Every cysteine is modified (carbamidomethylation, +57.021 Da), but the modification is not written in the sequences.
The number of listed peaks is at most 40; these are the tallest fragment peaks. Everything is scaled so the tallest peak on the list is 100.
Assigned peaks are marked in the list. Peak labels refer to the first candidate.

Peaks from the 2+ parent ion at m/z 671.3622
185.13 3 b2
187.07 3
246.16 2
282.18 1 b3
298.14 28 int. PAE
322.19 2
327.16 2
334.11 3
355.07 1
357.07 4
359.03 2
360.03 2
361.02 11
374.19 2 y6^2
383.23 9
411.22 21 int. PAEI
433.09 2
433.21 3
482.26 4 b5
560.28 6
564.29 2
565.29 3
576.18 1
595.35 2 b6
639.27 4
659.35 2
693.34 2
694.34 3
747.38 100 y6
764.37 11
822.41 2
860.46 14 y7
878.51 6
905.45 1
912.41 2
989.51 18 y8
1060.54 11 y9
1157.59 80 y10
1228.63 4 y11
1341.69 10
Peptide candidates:
  LAPAEIPFQAER: 99%
Molecular formula: C61H96N16O18
Monoisotopic mass: 1340.7089 Da
Precursor error: +0.7 ppm
Bonds covered: 6 of 11
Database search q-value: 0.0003
Protein: Diaminopimelate epimerase (dapF, Q51564)
Protein positions: 125-136
Order taken from the database: P7-R12

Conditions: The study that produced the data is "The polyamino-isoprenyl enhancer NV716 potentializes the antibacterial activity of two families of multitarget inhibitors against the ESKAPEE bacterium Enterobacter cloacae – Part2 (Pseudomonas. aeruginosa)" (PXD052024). Source organism: Pseudomonas aeruginosa BWHPSA046. Conditions of this sample: strain: PAO1; material: total cell lysate; extract: streptavidin enrichment of desthiobiotin-clicked proteins. The proteins were cleaved with trypsin. Run on Q Exactive Plus. These are deconvoluted peaks, so an ion of higher charge, the precursor included, can appear at its 1+ m/z.